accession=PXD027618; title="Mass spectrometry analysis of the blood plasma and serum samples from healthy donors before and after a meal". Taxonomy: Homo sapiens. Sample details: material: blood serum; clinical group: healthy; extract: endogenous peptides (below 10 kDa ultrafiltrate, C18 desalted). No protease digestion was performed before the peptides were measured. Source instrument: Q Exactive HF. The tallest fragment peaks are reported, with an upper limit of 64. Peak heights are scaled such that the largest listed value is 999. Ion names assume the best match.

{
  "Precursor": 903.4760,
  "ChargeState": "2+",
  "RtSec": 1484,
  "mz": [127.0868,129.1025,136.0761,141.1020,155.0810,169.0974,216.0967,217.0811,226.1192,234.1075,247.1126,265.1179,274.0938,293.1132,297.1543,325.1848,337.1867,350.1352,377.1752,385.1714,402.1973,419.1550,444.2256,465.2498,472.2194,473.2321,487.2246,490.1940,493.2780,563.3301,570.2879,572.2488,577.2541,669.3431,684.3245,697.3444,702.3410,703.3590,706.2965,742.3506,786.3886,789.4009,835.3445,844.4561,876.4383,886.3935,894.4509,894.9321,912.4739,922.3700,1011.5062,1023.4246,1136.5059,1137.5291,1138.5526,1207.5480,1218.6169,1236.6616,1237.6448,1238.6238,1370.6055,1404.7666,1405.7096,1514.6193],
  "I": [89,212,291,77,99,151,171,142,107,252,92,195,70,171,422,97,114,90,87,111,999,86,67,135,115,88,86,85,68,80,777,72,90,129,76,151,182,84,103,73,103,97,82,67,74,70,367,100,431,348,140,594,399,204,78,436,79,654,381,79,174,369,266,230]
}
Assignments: 234.1075 = y2 +QS | 402.1973 = y4 +PA | 473.2321 = y5 +A | 570.2879 = y6 +P | 894.4509 = y9 +PQV | 702.3410 = b7 | 912.4739 = b9 +PL | 1236.6616 = b12 +PQV | 1404.7666 = b14 +PA | 216.0967 = y2-H2O | 217.0811 = y2-NH3 | 385.1714 = y4-NH3 | 684.3245 = b7-H2O | 297.1543 = int(PAQ) | 325.1848 = int(PQV) | 337.1867 = int(PAPA) | 493.2780 = int(PQVPA)
Interpretation: KSPSSSQPLPQVPAPAQS
Confidence: 90%
Calculated mass: 1804.9319 Da
Error: +3.1 ppm
Intensity explained: 43%
Bond coverage: 6 of 17
From protein: Zyxin (ZYX, Q15942)
Protein positions: 201-218
Order taken from the database: K1-Q7, P8-L9, P10-V12, P15-A16, Q17-S18
Apparently also in the isolation window: YEGSYALTSEEAERSD (2+, m/z 903.89): 293.1132 = b2 | 350.1352 = b3 | 377.1752 = y3 | 577.2541 = y5 | 706.2965 = y6 | 835.3445 = y7 | 922.3700 = y8 | 1023.4246 = y9 | 1136.5059 = y10 | 1207.5480 = y11 | 1370.6055 = y12